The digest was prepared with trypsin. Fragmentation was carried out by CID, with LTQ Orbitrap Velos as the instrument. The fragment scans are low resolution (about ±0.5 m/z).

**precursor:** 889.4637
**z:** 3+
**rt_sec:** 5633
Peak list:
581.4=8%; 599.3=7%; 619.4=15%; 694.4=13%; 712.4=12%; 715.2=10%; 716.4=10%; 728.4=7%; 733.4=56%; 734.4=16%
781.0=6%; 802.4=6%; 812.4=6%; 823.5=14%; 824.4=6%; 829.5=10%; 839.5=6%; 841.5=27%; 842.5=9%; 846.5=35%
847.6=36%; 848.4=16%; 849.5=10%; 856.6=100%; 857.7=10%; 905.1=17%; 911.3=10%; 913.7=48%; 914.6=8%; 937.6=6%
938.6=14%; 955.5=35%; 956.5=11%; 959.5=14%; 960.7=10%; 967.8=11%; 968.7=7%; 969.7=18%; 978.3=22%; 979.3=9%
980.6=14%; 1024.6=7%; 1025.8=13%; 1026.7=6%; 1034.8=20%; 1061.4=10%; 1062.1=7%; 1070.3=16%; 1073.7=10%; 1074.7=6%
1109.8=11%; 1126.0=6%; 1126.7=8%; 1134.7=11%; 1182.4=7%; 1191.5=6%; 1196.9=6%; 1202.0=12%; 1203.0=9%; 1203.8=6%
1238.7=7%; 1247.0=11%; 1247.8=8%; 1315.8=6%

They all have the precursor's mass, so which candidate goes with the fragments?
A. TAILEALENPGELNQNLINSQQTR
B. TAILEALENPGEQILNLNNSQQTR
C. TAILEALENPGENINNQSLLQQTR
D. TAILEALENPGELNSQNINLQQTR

A, namely TAILEALENPGELNQNLINSQQTR. Matched b and y ions by option: 22 for A, 20 for B, 16 for C and 17 for D.

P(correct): 99%
Peak annotations:
b6-H2O+ 581.4
b6+ 599.3
y5+ 619.4
b7-H2O+ 694.4
b7+ 712.4
y12++ 715.2
y6+ 733.4
y6+ iso1 734.4
b8-H2O+ 823.5
b8-H2O+ iso1 824.4
b8+ 841.5
b8+ iso1 842.5
y7+ 846.5
y15-H2O++ 847.6
y15++ 856.6
b17++ 911.3
y16++ 913.7
b9-H2O+ 937.6
b9+ 955.5
b9+ iso1 956.5
y8+ 959.5
y8+ iso1 960.7
b18++ 967.8
y17++ 978.3
y18++ 1034.8
y19++ 1070.3
y9+ 1073.7
y9+ iso1 1074.7
y20++ 1134.7
y11+ 1315.8